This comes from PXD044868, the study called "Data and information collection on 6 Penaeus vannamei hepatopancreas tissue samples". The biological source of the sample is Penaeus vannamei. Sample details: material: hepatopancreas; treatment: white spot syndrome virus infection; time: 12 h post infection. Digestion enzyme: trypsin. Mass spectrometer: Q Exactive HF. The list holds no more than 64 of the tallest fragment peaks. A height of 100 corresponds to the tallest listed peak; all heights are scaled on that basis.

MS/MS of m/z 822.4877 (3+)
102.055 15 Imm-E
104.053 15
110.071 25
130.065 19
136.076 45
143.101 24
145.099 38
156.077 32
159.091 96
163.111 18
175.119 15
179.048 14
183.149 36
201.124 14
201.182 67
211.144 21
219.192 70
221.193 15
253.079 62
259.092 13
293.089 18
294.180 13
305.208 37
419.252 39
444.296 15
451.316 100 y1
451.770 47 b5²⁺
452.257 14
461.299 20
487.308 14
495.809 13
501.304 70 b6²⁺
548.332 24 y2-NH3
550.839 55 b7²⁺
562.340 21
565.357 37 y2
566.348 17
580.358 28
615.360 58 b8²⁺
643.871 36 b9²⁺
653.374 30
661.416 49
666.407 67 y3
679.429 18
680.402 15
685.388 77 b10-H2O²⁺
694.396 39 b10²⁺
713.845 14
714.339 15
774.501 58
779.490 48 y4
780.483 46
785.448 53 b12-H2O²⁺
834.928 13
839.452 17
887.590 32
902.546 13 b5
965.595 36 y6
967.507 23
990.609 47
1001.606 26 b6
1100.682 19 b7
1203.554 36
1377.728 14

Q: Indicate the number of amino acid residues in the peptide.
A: 17 residues long.

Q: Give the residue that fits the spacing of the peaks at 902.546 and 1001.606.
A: A gap of 99.060 fits valine (V), residue mass 99.068.

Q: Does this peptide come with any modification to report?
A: Yes. On the peptide: an iTRAQ 8-plex tag on the N-terminus and an iTRAQ 8-plex tag on K17.

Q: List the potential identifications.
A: (+304.21)-RIEQAVVEGTISVLTNK(+304.21) [almost certain]

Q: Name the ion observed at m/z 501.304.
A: The signal at m/z 501.304 corresponds to b6²⁺, namely the first 6 residues (RIEQAV), charge 2+.

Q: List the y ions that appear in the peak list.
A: y1, y2, y3, y4 and y6.